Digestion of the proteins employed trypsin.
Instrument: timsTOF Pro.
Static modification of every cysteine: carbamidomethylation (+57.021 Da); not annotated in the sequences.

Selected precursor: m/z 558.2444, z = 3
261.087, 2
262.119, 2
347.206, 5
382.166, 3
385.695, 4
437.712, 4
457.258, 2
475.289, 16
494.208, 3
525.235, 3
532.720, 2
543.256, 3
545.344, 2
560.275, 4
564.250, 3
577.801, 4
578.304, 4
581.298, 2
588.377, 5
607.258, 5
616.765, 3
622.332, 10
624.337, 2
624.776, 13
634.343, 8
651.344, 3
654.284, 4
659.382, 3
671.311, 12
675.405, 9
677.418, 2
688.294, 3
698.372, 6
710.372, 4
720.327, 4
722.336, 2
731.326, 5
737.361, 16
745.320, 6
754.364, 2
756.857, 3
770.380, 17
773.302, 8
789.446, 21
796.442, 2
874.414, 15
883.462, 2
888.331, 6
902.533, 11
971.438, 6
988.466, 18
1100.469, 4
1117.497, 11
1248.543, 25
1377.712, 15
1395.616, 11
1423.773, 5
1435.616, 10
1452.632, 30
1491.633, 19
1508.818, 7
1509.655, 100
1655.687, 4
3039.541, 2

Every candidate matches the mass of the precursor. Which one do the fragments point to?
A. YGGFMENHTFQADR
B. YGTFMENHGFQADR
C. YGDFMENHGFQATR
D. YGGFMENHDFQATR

Select D (YGGFMENHDFQATR). The b and y ions that match come to 10 for A, 2 for B, 4 for C and 12 for D.

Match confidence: confident, 99%
Ion assignments:
347.206 y3+
622.332 y5+
737.361 y6+
874.414 y7+
437.712 y7++
988.466 y8+
1117.497 y9+
1248.543 y10+
624.776 y10++
1395.616 y11+
1452.632 y12+
1509.655 y13+
457.258 y4-H2O+
720.327 y6-NH3+
971.438 y8-NH3+
1100.469 y9-NH3+
1435.616 y12-NH3+
1491.633 y13-H2O+
262.119 internal GGF
Another precursor seems to contribute: GQNKDQVINSIGALSK (3+, m/z 557.97): y5+ 475.289, b5+ 543.256, b6+ 671.311, y7+ 675.405, b7+ 770.380, y8+ 789.446, b8+ 883.462, y9+ 902.533